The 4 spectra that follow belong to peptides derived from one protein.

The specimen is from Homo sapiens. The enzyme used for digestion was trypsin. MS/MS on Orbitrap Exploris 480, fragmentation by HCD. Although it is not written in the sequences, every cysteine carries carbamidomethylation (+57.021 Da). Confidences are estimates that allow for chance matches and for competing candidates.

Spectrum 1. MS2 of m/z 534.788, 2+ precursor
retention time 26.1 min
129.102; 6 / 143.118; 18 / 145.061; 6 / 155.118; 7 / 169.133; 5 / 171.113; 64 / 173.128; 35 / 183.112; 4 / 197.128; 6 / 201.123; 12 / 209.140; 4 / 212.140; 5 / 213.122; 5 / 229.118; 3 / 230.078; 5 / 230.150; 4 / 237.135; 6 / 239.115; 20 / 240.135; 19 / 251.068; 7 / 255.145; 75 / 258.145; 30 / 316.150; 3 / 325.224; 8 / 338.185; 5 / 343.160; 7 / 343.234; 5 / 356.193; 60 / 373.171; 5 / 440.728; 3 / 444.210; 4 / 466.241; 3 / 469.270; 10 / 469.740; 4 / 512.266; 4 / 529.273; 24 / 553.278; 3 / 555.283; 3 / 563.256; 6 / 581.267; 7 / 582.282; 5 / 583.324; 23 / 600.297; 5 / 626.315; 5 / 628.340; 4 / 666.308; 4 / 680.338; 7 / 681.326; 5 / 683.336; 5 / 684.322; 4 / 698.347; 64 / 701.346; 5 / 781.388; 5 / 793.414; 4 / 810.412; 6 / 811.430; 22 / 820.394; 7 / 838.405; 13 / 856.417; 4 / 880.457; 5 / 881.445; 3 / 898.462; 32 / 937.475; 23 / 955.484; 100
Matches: {"IGSLDNITHV": "very high, 99%"}
What each peak is:
m/z 255.15: y2
m/z 356.19: y3
m/z 583.32: y5
m/z 698.35: y6
m/z 811.43: y7
m/z 898.46: y8
m/z 955.48: y9
m/z 171.11: b2
m/z 258.15: b3
m/z 600.30: b6
m/z 237.14: y2-H2O
m/z 338.19: y3-H2O
m/z 680.34: y6-H2O
m/z 681.33: y6-NH3
m/z 793.41: y7-H2O
m/z 880.46: y8-H2O
m/z 881.45: y8-NH3
m/z 440.73: y8-H2O++
m/z 937.48: y9-H2O
m/z 240.14: b3-H2O
m/z 143.12: a2
m/z 230.15: a3
m/z 145.06: int GS
m/z 173.13: int SL-CO
m/z 183.11: int SL-H2O
m/z 201.12: int SL
m/z 229.12: int LD
m/z 230.08: int DN
m/z 239.12: int TH
m/z 316.15: int SLD
m/z 343.16: int LDN
m/z 373.17: int GSLD
m/z 444.21: int DNIT
m/z 466.24: int NITH

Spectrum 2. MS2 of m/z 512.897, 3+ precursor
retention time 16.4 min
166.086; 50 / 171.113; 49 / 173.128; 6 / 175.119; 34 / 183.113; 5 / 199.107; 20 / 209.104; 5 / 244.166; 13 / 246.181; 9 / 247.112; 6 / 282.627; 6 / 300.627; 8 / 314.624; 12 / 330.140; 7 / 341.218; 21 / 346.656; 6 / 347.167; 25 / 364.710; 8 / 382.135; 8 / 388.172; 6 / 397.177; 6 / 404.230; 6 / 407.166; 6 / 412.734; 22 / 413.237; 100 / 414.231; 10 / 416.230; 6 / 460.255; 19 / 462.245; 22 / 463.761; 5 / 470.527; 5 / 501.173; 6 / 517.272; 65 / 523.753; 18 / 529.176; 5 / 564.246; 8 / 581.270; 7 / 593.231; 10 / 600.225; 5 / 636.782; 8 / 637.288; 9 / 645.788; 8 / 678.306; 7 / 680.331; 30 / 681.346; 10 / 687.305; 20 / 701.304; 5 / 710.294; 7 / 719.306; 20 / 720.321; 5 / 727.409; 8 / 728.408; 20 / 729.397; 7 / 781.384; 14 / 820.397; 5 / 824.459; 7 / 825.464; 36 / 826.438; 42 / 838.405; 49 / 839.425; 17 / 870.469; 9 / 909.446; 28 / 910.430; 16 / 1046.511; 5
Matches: {"VM[+15.9949]EDHAGTYGLGDR": "very high, 99%"}
What each peak is:
m/z 175.12: y1
m/z 347.17: y3
m/z 460.26: y4
m/z 517.27: y5
m/z 680.33: y6
m/z 781.38: y7
m/z 838.41: y8
m/z 909.45: y9
m/z 1046.51: y10
m/z 523.75: y10++
m/z 581.27: y11++
m/z 645.79: y12++
m/z 719.31: y13++
m/z 247.11: b2
m/z 314.62: b5++
m/z 330.14: y3-NH3
m/z 820.40: y8-H2O
m/z 636.78: y12-H2O++
m/z 687.31: y13-CH4SO++
m/z 710.29: y13-H2O++
m/z 183.11: b2-CH4SO
m/z 382.14: int EDH
m/z 637.29: y12-H2O++ isotope

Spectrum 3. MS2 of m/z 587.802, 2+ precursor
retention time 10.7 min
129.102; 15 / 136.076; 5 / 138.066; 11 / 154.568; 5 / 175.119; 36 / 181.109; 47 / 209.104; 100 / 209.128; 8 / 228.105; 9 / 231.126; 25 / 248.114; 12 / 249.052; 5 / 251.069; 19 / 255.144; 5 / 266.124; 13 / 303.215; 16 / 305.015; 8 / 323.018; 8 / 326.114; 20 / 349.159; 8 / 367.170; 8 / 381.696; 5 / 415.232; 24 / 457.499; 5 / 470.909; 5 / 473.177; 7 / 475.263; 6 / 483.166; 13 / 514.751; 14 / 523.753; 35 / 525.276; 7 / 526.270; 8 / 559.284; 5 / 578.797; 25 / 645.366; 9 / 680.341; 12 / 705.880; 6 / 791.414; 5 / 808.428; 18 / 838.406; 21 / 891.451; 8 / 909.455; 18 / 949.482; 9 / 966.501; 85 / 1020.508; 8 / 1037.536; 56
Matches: {"HAGTYGLGDRK": "very high, 99%"}
What each peak is:
m/z 303.22: y2
m/z 475.26: y4
m/z 645.37: y6
m/z 808.43: y7
m/z 966.50: y9
m/z 1037.54: y10
m/z 209.10: b2
m/z 266.12: b3
m/z 367.17: b4
m/z 514.75: b10++
m/z 129.10: y1-H2O
m/z 791.41: y7-NH3
m/z 949.48: y9-NH3
m/z 1020.51: y10-NH3
m/z 248.11: b3-H2O
m/z 349.16: b4-H2O
m/z 181.11: a2
m/z 578.80: prec-H2O++
m/z 136.08: imm(Y)

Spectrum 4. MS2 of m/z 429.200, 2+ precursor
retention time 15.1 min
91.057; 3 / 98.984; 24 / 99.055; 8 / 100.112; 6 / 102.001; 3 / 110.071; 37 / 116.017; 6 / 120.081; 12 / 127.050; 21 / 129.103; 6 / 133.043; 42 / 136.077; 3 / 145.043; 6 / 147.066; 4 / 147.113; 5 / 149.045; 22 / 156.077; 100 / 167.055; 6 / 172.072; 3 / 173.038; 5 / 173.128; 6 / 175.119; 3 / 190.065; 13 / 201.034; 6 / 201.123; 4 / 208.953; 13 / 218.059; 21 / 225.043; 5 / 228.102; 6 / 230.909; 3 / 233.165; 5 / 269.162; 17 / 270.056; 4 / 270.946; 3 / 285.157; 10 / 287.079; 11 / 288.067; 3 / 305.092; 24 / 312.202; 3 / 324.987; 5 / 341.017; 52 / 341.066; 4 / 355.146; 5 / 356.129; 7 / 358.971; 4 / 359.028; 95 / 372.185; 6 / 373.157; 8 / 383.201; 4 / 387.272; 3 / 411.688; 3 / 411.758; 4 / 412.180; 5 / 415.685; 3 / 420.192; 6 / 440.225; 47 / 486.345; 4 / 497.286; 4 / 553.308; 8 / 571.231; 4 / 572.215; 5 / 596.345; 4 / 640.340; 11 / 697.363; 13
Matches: {"CGSLGNIH": "very high, 99%"}
What each peak is:
m/z 156.08: y1
m/z 269.16: y2
m/z 383.20: y3
m/z 440.23: y4
m/z 553.31: y5
m/z 640.34: y6
m/z 697.36: y7
m/z 218.06: b2
m/z 305.09: b3
m/z 287.08: b3-H2O
m/z 571.23: b6-H2O
m/z 572.22: b6-NH3
m/z 133.04: a1
m/z 190.07: a2
m/z 420.19: prec-H2O++
m/z 172.07: int GN
m/z 173.13: int SL-CO
m/z 201.12: int SL
m/z 285.16: int LGN
m/z 372.19: int SLGN
m/z 110.07: imm(H)

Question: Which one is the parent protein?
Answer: Microtubule-associated protein tau (MAPT, P10636).

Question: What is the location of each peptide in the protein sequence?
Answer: VMEDHAGTYGLGDR (10-23), HAGTYGLGDRK (14-24), CGSLGNIH (639-646), IGSLDNITHV (671-680).

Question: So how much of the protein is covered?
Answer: Sequence coverage: 33/758 residues, 4%.